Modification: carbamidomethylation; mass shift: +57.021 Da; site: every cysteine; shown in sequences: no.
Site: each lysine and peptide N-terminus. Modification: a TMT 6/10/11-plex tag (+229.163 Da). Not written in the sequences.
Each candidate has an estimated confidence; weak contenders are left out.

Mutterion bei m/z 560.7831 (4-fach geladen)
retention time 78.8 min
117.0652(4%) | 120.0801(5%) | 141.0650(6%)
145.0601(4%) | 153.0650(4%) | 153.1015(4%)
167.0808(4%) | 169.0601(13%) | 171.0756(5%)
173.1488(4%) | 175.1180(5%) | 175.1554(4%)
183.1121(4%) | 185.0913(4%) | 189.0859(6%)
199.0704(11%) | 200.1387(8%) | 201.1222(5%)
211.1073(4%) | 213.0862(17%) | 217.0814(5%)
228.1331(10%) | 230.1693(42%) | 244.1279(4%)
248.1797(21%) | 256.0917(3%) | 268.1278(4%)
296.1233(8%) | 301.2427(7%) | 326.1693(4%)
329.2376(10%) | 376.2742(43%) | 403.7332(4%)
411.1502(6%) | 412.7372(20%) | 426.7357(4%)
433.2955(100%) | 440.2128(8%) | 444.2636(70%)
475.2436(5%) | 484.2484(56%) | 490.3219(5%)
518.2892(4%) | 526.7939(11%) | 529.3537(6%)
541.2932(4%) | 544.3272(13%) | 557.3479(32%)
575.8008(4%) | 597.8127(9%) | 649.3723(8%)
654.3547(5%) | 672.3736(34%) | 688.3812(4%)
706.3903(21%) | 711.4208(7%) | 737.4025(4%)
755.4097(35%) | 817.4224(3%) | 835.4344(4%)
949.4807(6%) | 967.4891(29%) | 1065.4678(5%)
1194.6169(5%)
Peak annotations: 376.2742 y1; 433.2955 y2; 649.3723 y4; 706.3903 y5; 835.4344 y6; 329.2376 b1; 444.2636 b2; 557.3479 b3; 672.3736 b4; 1065.4678 b7; 544.3272 y3-H2O; 688.3812 y5-H2O; 817.4224 y6-H2O; 755.4097 b5-H3PO4; 967.4891 b7-H3PO4; 1194.6169 b9-H3PO4; 301.2427 a1; 529.3537 a3; 117.0652 internal GS-CO; 145.0601 internal GS; 185.0913 internal PD-CO; 189.0859 internal SE-CO; 199.0704 internal SE-H2O; 200.1387 internal IN-CO; 213.0862 internal PD; 217.0814 internal SE; 228.1331 internal IN; 326.1693 internal PDI; 440.2128 internal PDIN; 230.1693 tag ion
Candidate: VDIDT[Phospho]PDINIEGSEGK
Confidence: 99%
Lower-ranked matches: none in contention
Calculated monoisotopic mass: 2239.1027 Da | Intensity explained: 68% | Bonds covered: 10 of 15 | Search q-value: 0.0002 | Source protein: Neuroblast differentiation-associated protein AHNAK (AHNAK, Q09666) | Organism: Homo sapiens | Order not shown by the fragments: T5-D7, I8-I10, S13-E14

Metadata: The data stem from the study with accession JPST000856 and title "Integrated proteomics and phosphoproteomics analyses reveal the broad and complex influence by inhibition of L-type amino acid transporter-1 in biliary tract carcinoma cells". Sample source (organism): Homo sapiens. Sample details: strain: HuCCT1; material: biliary tract cancer cells; extract: IMAC phosphopeptide enrichment. Digestion was done with trypsin. Source instrument: Q Exactive.